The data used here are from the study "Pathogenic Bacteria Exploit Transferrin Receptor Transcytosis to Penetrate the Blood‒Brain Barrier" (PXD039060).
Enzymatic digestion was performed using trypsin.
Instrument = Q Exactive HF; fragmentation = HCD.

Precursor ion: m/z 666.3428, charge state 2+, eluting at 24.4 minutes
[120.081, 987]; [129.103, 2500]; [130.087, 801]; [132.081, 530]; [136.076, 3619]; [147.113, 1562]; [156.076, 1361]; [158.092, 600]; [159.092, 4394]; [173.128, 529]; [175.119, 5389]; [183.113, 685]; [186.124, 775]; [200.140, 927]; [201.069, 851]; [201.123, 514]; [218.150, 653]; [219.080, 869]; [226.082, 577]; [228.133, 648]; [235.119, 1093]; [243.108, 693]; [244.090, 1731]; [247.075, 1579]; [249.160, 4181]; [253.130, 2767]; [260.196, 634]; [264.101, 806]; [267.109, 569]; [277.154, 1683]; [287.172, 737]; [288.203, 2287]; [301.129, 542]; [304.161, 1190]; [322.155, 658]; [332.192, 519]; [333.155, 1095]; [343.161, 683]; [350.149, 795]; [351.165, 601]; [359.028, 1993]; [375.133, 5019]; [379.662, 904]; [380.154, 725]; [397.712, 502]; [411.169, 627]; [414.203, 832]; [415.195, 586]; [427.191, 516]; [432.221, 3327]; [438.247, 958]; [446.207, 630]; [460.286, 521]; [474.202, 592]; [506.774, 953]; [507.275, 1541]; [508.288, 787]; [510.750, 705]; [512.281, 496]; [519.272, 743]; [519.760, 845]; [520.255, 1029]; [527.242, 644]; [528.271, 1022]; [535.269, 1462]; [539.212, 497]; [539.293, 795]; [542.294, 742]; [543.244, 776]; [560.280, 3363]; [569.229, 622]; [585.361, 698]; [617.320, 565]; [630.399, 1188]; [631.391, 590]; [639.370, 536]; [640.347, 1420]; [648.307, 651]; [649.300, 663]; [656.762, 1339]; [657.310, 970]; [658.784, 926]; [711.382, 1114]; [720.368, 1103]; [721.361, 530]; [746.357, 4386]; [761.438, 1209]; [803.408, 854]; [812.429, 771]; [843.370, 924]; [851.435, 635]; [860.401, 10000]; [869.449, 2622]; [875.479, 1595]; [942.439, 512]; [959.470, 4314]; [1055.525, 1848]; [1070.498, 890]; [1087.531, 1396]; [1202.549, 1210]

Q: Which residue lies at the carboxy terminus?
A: Histidine (H)

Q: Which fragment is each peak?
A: 136.076 Y immonium, 156.076 y1, 159.092 W immonium, 235.119 y2-H2O, 249.160 a2, 253.130 y2, 277.154 b2, 287.172 internal-TGK, 397.712 y8-H2O++, 438.247 y4, 519.760 y10-NH3++, 520.255 b4, 528.271 y10++, 539.293 y5, 640.347 y6, 711.382 y7, 812.429 y8, 851.435 y9-H2O, 869.449 y9, 1055.525 y10

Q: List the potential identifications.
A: IYWGTATTGKPH
Confidence in the match: confident

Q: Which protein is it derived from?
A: Tyrosine--tRNA ligase, cytoplasmic (YARS1, P54577), residues 38 to 49.